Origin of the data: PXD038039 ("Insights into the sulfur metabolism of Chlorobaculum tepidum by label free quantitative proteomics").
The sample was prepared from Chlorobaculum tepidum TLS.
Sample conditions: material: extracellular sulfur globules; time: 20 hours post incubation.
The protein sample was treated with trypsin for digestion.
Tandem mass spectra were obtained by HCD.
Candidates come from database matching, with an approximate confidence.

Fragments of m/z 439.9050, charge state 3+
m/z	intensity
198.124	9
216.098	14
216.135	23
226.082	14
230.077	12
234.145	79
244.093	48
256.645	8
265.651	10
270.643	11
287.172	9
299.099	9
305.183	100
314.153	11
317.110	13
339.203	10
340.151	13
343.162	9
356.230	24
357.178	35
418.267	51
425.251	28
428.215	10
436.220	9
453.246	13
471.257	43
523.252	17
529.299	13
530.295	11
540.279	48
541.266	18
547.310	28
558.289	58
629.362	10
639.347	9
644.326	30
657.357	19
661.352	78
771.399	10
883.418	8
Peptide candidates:
- KLNDSVNELASK 99%
Modifications: none
Formula: C55H96N16O21
Error: -0.3 ppm
Intensity explained: 89%
Protein match: Proton transporting ATPase, E1-E2 family (CT1683, Q8KBU9)
Position in protein: 432-443
Protein's organism: Chlorobaculum tepidum
Precursor neutral mass: 1316.693 Da
Assigned peaks:
- y2+, 234.145
- y3+, 305.183
- y4+, 418.267
- y5+, 547.310
- y6+, 661.352
- b3+, 356.230
- b4+, 471.257
- b5+, 558.289
- b6+, 657.357
- b7+, 771.399
- y2-H2O+, 216.135
- y3-H2O+, 287.172
- y5-H2O+, 529.299
- y6-NH3+, 644.326
- b3-NH3+, 339.203
- b4-H2O+, 453.246
- b5-H2O+, 540.279
- b5-NH3+, 541.266
- b5-H2O++, 270.643
- b6-H2O+, 639.347
- b8-NH3+, 883.418
- a5+, 530.295
- a6+, 629.362
- internal NE-CO, 216.098
- internal NE-H2O, 226.082
- internal ND, 230.077
- internal NE, 244.093
- internal NDS-H2O, 299.099
- internal NDS, 317.110
- internal LND, 343.162
- internal NEL, 357.178
- internal NELA, 428.215